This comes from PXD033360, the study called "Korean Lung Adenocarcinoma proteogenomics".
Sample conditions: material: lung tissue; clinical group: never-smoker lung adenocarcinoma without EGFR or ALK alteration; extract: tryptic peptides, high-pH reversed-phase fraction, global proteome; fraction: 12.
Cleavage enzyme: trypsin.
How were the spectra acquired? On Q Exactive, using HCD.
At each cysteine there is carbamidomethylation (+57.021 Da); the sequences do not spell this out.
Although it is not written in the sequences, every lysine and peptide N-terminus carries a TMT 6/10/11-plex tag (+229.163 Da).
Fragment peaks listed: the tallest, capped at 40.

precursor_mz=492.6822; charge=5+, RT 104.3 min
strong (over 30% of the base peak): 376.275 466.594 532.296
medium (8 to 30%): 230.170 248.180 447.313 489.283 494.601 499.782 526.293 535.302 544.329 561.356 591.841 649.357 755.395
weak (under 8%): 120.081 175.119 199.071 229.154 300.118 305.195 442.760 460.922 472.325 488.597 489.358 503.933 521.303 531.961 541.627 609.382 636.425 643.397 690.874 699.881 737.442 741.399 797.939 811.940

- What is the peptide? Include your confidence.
  #1 RLQEQNAIDM[Oxidation]EIIVNAK (strong)

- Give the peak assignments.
  y1 376.275 | tag ion 230.170 | y3-NH3 544.329 | b7^2 535.302 | y2 447.313 | b9^2 649.357 | b6^2 499.782 | b8^2 591.841 | y3 561.356 | b7-H2O^2 526.293 | y4-NH3 643.397 | b5^2 442.760

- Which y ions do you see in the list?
  y1, y2 and y3.

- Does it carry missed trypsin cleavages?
  1 missed, following R1.